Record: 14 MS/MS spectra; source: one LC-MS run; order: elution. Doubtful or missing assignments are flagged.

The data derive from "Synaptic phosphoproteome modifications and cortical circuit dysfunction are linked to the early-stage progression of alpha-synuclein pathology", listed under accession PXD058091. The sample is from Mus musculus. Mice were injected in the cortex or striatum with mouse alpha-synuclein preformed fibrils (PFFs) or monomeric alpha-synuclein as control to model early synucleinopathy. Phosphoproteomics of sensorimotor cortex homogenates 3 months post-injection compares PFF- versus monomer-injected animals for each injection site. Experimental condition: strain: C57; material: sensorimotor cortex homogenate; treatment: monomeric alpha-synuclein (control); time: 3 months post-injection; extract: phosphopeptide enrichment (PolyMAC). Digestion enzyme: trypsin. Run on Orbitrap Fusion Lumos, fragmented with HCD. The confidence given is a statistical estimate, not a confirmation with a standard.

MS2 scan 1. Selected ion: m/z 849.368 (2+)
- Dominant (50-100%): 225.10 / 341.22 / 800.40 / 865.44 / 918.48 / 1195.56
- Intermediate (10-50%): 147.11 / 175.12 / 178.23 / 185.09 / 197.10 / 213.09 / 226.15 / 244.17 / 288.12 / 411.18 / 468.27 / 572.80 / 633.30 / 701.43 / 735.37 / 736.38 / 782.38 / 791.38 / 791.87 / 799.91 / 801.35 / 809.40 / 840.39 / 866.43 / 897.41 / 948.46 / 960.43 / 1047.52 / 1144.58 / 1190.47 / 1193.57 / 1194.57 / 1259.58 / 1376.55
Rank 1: (-17.03)-QTSSS(+79.97)PEGC(+57.02)GVEIKR (prob. 40%); else (-17.03)-QTSS(+79.97)SPEGC(+57.02)GVEIKR (prob. 25%); else (-17.03)-QTS(+79.97)SSPEGC(+57.02)GVEIKR (prob. 25%)
Labelled peaks for the first candidate: y8 at 918.48 | y1 at 175.12 | b2 at 213.09 | y9 at 1047.52 | y10 at 1144.58 | a2 at 185.09 | y10(2+) at 572.80 | y6 at 701.43

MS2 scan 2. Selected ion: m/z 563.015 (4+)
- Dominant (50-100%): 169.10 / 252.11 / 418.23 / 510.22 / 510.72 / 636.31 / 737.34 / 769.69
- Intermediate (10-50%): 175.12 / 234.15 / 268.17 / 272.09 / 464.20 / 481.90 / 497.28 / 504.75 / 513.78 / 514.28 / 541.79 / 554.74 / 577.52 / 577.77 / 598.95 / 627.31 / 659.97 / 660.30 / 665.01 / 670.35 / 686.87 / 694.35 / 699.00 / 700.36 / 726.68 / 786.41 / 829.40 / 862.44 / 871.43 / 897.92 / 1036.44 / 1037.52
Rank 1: ASLASRYDS(+79.97)PLHSASHAPSSK (prob. 45%); else ASLASRY(+79.97)DSPLHSASHAPSSK (prob. 20%); else AS(+79.97)LASRYDSPLHSASHAPSSK (prob. 15%); else ASLAS(+79.97)RYDSPLHSASHAPSSK (prob. 10%)
Labelled peaks for the first candidate: y4 at 418.23 | y18(3+)+i at 660.30 | y10(2+) at 504.75 | y18(3+) at 659.97 | y9 at 871.43 | y2 at 234.15 | y20(3+) at 726.68

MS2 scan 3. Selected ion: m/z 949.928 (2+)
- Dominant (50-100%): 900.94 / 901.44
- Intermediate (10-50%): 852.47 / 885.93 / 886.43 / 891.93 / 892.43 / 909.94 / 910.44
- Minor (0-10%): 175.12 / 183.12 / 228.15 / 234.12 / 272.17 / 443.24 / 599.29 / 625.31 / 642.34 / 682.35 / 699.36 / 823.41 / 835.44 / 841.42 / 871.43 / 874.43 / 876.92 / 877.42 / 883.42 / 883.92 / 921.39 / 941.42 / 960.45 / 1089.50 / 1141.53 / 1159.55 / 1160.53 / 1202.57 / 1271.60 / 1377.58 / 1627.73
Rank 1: RASQSS(+79.97)LESSSGPPC(+57.02)IR (prob. 70%); else RASQS(+79.97)SLESSSGPPC(+57.02)IR (prob. 30%)
Labelled peaks for the first candidate: precursor-H3PO4(2+)+i at 901.44 | precursor-H3PO4(2+) at 900.94 | y1 at 175.12 | y9 at 960.45 | b12-H3PO4 at 1159.55 | b8-H3PO4 at 841.42 | b6-H3PO4 at 599.29 | y5 at 642.34 | y5-NH3 at 625.31 | y11 at 1202.57 | b8-H2O at 921.39 | b4 at 443.24 | b2 at 228.15 | y6 at 699.36 | y12-H3PO4 at 1271.60 | y10 at 1089.50

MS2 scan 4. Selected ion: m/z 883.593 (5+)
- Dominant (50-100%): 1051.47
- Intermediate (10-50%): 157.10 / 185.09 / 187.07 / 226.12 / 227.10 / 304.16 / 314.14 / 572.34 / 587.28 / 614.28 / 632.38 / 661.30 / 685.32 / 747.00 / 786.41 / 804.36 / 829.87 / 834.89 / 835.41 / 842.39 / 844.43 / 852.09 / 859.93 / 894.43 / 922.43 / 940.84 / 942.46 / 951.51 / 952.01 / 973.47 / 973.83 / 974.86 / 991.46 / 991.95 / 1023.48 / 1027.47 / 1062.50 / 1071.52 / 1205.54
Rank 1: (-17.03)-QTPERPTEEPGPQEEEGETAGEAPQVHHAATERTS(+79.97)PGEER (prob. 45%); else (-17.03)-QTPERPTEEPGPQEEEGETAGEAPQVHHAATERT(+79.97)SPGEER (prob. 5%); else (-17.03)-QTPERPTEEPGPQEEEGETAGEAPQVHHAAT(+79.97)ERTSPGEER (prob. 5%)
Labelled peaks for the first candidate: b9 at 1051.47 | y5 at 587.28 | b11 at 1205.54 | y17(2+) at 991.46 | y17-H3PO4(2+) at 942.46 | b8 at 922.43 | y17(3+) at 661.30 | a2 at 185.09 | y2 at 304.16 | a8 at 894.43 | y22(3+) at 804.36 | y20(3+) at 747.00

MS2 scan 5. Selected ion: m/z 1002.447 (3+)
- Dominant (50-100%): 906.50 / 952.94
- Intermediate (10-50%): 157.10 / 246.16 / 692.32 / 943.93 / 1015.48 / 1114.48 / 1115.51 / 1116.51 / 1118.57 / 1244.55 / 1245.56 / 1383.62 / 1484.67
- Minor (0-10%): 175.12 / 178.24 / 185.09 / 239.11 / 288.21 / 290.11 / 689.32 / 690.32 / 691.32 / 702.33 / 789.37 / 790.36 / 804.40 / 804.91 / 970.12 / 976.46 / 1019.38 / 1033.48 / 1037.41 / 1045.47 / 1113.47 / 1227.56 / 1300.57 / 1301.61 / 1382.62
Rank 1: SPPGHGAADSC(+57.02)PPS(+79.97)PPSAHPDPPPPTELR (prob. 75%); else SPPGHGAADSC(+57.02)PPSPPS(+79.97)AHPDPPPPTELR (prob. 5%)
Labelled peaks for the first candidate: y8 at 906.50 | a2 at 157.10 | y10 at 1118.57 | b20-H3PO4(2+) at 943.93 | b9 at 790.36 | y15(2+) at 804.40 | y18-NH3(2+) at 976.46 | y1 at 175.12 | b2 at 185.09 | b11 at 1037.41 | y2 at 288.21 | b11-H2O at 1019.38

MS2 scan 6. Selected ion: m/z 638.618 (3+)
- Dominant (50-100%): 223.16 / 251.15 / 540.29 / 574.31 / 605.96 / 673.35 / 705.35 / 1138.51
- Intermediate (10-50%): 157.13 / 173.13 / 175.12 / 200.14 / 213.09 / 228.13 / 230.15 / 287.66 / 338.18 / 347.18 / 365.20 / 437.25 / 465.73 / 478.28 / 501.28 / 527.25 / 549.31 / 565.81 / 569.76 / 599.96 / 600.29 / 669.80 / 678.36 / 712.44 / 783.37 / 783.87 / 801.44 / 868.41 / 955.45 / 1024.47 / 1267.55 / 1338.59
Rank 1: HLNLAENS(+79.97)SYMHVYR (prob. 95%)
PTMs: phosphorylation on S8; Molecular formula: C80H121N24O27PS; Monoisotopic mass: 1912.8291 Da; Order taken from the database: H1-L2, N7-S8
Labelled peaks: y4 at 574.31 | a2 at 223.16 | b2 at 251.15 | precursor-H3PO4(3+) at 605.96 | y5 at 705.35 | y9-H3PO4 at 1138.51 | y3 at 437.25 | y2 at 338.18 | y6 at 868.41 | y1 at 175.12 | internal-LN at 228.13 | internal-LN-CO at 200.14 | y10-H3PO4 at 1267.55 | y11-H3PO4 at 1338.59 | y4(2+) at 287.66 | b5 at 549.31 | b4 at 478.28 | b6 at 678.36 | y8-H3PO4 at 1024.47 | b3 at 365.20 | y13-H3PO4(2+)+i at 783.87 | y9-H3PO4(2+) at 569.76 | b3-H2O at 347.18 | y13-H3PO4(2+) at 783.37 | y11-H3PO4(2+) at 669.80 | y7 at 955.45

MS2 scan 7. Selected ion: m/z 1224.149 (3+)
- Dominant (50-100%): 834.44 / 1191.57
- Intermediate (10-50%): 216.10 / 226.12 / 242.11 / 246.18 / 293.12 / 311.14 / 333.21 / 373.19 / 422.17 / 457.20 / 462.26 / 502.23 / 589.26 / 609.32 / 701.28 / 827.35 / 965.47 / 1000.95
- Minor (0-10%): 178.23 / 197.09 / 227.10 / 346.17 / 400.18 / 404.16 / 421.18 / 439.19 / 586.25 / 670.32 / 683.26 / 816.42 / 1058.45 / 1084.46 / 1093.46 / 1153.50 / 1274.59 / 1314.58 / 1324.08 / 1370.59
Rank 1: GPSSQEDESGGLEDS(+79.97)PDRGAC(+57.02)ST(+79.97)PEMPQFESVK (prob. 40%); else GPSSQEDESGGLEDS(+79.97)PDRGAC(+57.02)S(+79.97)TPEMPQFESVK (prob. 20%); else GPSSQEDES(+79.97)GGLEDSPDRGAC(+57.02)ST(+79.97)PEMPQFESVK (prob. 15%); else GPSSQEDES(+79.97)GGLEDSPDRGAC(+57.02)S(+79.97)TPEMPQFESVK (prob. 5%)
Labelled peaks for the first candidate: y7 at 834.44 | y10 at 1191.57 | internal-PQ at 226.12 | y3 at 333.21 | internal-PQFE at 502.23 | y8 at 965.47 | y5 at 609.32 | y4 at 462.26 | b3 at 242.11 | b4-H2O at 311.14 | internal-PQF at 373.19 | y2 at 246.18 | b7 at 701.28 | internal-PQFES at 589.26 | b5 at 457.20 | internal-SQ at 216.10 | y7-H2O at 816.42 | internal-PE at 227.10 | b7-H2O at 683.26 | b5-H2O at 439.19 | y18(2+) at 1058.45 | b6 at 586.25 | internal-PSSQ at 400.18

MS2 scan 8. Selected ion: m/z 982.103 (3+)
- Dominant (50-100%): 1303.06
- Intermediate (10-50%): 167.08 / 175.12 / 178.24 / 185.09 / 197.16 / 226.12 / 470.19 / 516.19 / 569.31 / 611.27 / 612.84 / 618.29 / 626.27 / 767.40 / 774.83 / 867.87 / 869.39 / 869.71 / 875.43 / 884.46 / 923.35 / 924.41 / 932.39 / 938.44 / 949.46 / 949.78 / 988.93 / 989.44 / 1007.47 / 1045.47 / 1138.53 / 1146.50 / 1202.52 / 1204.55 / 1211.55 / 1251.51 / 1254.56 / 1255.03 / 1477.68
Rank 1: KLPSESDLLEGEVT(+79.97)DEDEEAEMSRR (prob. 85%); else KLPSESDLLEGEVTDEDEEAEMS(+79.97)RR (prob. 5%)
PTMs: phosphorylation on T14; Molecular formula: C116H191N32O53PS; Monoisotopic mass: 2943.2693 Da; Order taken from the database: K1-D15, E16-D17, E18-R24
Labelled peaks for the first candidate: y23-H3PO4(2+) at 1303.06 | y15-H3PO4(2+) at 867.87 | y1 at 175.12 | y18-H3PO4(2+) at 1045.47 | y20-H3PO4(2+) at 1146.50 | precursor-H3PO4(3+) at 949.46 | y8-H2O at 989.44 | y10 at 1251.51 | internal-PSESD at 516.19 | b22-H2O(2+) at 1255.03 | y10(2+) at 626.27 | y16-H3PO4(2+) at 932.39 | internal-PS at 185.09 | y17-H3PO4(2+) at 988.93 | y22-H3PO4(2+) at 1254.56 | y13-H3PO4(2+) at 774.83 | y8 at 1007.47 | internal-PS-H2O at 167.08

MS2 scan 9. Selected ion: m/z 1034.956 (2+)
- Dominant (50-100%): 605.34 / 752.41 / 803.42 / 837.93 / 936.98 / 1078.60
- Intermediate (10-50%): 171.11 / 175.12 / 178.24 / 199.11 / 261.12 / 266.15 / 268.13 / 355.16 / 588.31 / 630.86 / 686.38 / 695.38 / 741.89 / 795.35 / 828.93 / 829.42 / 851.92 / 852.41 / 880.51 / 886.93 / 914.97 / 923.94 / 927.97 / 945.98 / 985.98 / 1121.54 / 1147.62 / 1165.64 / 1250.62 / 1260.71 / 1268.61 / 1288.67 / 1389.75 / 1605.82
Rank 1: TPS(+79.97)SEEIS(+79.97)PTKFPGLYR (prob. 98%)
PTMs: phosphorylation on S3 and phosphorylation on S8; Molecular formula: C86H135N21O34P2; Monoisotopic mass: 2067.8956 Da; Order taken from the database: T1-P2, S4-S8, P9-T10, P13-Y16
Labelled peaks: y5 at 605.34 | y9 at 1078.60 | y6 at 752.41 | y14-H3PO4(2+) at 803.42 | y10-H3PO4 at 1147.62 | b3-H3PO4 at 268.13 | y1 at 175.12 | y15-H3PO4(2+) at 886.93 | y11-H3PO4 at 1260.71 | y14-H3PO4 at 1605.82 | y5-NH3 at 588.31 | y12-H3PO4(2+) at 695.38 | y7 at 880.51 | a2 at 171.11 | y12-H3PO4 at 1389.75 | b2 at 199.11 | b4-H3PO4 at 355.16 | y11-H3PO4(2+) at 630.86 | y14(2+) at 852.41

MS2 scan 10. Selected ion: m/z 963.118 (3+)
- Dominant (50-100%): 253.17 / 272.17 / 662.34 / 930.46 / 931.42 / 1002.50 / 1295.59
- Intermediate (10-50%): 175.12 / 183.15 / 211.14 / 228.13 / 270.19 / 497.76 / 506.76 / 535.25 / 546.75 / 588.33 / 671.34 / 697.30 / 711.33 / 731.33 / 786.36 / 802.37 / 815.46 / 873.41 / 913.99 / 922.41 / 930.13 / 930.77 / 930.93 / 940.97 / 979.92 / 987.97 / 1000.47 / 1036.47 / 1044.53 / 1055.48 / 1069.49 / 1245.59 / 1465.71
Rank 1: WIPLSSDSQAPLAQPES(+79.97)PTASAGDEPR (prob. 90%); else LRPS(+79.97)RSAEDLTDGSYDDILNAEQLK with an M+1 precursor (prob. 5%)
PTMs: phosphorylation on S17; Molecular formula: C121H188N33O47P; Monoisotopic mass: 2886.3073 Da; Order taken from the database: W1-S17, P18-T19, S21-E25
Labelled peaks for the first candidate: precursor-H3PO4(3+) at 930.46 | y13-H3PO4 at 1295.59 | y2 at 272.17 | y10 at 1000.47 | y7 at 731.33 | y8 at 802.37 | y25-H3PO4(2+) at 1245.59 | y11-H3PO4(2+) at 535.25 | y1 at 175.12 | y11-H3PO4 at 1069.49

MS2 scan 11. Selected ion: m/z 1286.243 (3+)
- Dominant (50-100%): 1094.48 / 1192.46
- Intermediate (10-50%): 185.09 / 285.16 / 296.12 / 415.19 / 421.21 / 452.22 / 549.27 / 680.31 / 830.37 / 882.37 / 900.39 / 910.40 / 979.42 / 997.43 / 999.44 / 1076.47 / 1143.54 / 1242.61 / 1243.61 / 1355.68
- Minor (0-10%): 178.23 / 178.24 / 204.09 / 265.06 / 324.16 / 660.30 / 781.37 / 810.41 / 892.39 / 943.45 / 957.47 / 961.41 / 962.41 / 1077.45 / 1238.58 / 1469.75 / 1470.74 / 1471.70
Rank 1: VGGAKPAGGDFGEVLNSTANATSTMTTEPPPEQMTES(+79.97)P (prob. 85%)
PTMs: phosphorylation on S37; Molecular formula: C158H251N42O64PS2; Monoisotopic mass: 3855.6856 Da; Order taken from the database: V1-A4, K5-D10, G12-E13, S17-E28, P29-P38
Labelled peaks: y10-H3PO4 at 1094.48 | y10 at 1192.46 | y9-H3PO4 at 997.43 | y2-H3PO4 at 185.09 | b13 at 1143.54 | internal-PPPEQ at 549.27 | b14 at 1242.61 | internal-PPPEQM at 680.31 | internal-EPPP at 421.21 | y8-H3PO4 at 900.39 | b4 at 285.16 | b15 at 1355.68 | y4-H3PO4 at 415.19 | b16+i at 1470.74 | b11 at 957.47 | b16 at 1469.75 | b10 at 810.41 | y2-H2O at 265.06 | internal-EPP at 324.16

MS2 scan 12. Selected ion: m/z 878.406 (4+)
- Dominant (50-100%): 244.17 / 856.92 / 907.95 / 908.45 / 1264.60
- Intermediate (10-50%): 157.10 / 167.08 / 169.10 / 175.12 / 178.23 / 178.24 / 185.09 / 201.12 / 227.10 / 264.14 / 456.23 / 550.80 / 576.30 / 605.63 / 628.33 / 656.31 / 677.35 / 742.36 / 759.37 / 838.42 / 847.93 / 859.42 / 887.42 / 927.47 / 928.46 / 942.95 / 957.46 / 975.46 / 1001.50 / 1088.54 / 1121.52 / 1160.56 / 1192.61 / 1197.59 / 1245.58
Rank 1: QM(+15.99)LAPTS(+79.97)PALM(+15.99)NGGQSPPAFQDALHTAMQYPK (prob. 30%); else QM(+15.99)LAPTSPALM(+15.99)NGGQS(+79.97)PPAFQDALHTAMQYPK (prob. 25%); else QM(+15.99)LAPT(+79.97)SPALM(+15.99)NGGQSPPAFQDALHTAMQYPK (prob. 5%)
Labelled peaks for the first candidate: y16(2+)+i at 908.45 | y16(2+) at 907.95 | y2 at 244.17 | y7 at 838.42 | y8 at 975.46 | y17-NH3(2+) at 942.95 | y15(2+) at 859.42 | y8-H2O at 957.46 | y9 at 1088.54 | y16(3+) at 605.63

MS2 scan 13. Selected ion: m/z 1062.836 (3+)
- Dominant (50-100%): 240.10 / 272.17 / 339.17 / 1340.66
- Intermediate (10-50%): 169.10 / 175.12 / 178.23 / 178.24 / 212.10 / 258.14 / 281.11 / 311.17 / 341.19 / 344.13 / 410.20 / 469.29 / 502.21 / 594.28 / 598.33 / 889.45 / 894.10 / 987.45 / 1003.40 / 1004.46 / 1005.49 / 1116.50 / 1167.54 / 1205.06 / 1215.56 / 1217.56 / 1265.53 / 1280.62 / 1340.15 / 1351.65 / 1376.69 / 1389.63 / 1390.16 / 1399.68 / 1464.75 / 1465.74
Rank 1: (-17.03)-QQVAPMDDETGKELVLALYDYQEKS(+79.97)PR (prob. 99%)
PTMs: cyclisation to pyroglutamate on the N-terminus and phosphorylation on S25; Molecular formula: C136H213N34O50PS; Monoisotopic mass: 3185.4628 Da; Order taken from the database: Q1-Q2, P5-D7, D8-L18, Y19-S25
Labelled peaks: b3 at 339.17 | y2 at 272.17 | b2 at 240.10 | a3 at 311.17 | y9-H3PO4 at 1167.54 | b4 at 410.20 | y11-H3PO4 at 1351.65 | y10-H3PO4 at 1280.62 | y1 at 175.12 | y3-H3PO4 at 341.19 | y12-H3PO4 at 1464.75 | y7-H3PO4 at 889.45 | y9 at 1265.53 | y4-H3PO4 at 469.29 | a2 at 212.10 | y20(2+) at 1217.56 | internal-AP at 169.10 | internal-PMD at 344.13 | y23-H3PO4(2+) at 1340.15 | y5-H3PO4 at 598.33 | internal-KE at 258.14

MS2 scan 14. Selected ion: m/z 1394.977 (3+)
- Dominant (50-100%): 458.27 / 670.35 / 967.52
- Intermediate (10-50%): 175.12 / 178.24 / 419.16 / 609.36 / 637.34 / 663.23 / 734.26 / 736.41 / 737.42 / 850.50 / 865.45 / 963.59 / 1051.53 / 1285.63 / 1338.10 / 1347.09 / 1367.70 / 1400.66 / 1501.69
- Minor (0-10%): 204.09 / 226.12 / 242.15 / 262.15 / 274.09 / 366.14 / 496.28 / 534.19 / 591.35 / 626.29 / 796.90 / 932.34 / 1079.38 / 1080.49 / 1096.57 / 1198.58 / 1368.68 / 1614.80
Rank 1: QILPTPSLIPTIQEEEDS(+79.97)DEDC(+57.02)PQGSQQPSLPDPVSR (prob. 50%); else QILPTPSLIPT(+79.97)IQEEEDSDEDC(+57.02)PQGSQQPSLPDPVSR (prob. 35%)
Labelled peaks for the first candidate: y9 at 967.52 | y4 at 458.27 | y6 at 670.35 | internal-PTPSLI at 609.36 | y1 at 175.12 | y13 at 1367.70 | b9 at 963.59 | b7 at 737.42 | b8 at 850.50 | y15(2+) at 796.90 | internal-PQ at 226.12 | y2 at 262.15 | internal-PQGSQQ at 626.29 | b2 at 242.15 | internal-PTPSL at 496.28